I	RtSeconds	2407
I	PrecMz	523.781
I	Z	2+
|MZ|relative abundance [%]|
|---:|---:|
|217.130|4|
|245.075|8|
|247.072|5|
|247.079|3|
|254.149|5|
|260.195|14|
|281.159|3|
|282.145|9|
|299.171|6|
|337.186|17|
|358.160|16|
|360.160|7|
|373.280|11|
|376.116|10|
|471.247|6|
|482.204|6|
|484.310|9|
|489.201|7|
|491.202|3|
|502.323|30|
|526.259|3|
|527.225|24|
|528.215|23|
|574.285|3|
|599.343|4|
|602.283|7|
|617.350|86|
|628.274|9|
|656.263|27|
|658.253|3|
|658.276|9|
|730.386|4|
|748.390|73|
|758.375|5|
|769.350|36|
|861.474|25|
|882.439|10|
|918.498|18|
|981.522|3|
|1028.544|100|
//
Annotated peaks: 260.195 = y2 | 373.280 = y3 | 502.323 = y4 | 617.350 = y5 | 748.390 = y6 | 861.474 = y7 | 918.498 = y8 | 299.171 = b3 | 484.310 = y4-H2O | 599.343 = y5-H2O | 730.386 = y6-H2O | 281.159 = b3-H2O | 282.145 = b3-NH3 | 527.225 = b5-H2O | 528.215 = b5-NH3 | 769.350 = b7-H2O | 882.439 = b8-H2O | 245.075 = internal DE | 247.072 = internal MD | 358.160 = internal DEL | 360.160 = internal LMD | 376.116 = internal MDE | 471.247 = internal DELL | 489.201 = internal LMDE
Top candidate: QGLMDELLK
Conf.: 0.99
Molecular formula: C45H79N11O15S; Backbone bonds with an ion: 7 of 8; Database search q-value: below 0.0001; Precursor neutral mass: 1045.547 Da; Residues whose order the peaks leave open: L8-K9

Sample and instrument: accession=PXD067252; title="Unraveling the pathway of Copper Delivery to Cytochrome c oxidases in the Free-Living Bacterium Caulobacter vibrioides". Material from Caulobacter vibrioides NA1000 was analysed. Conditions of this sample: strain: NA1000; material: whole cells. Peptides were generated by digestion with trypsin. Instrument used: timsTOF Pro.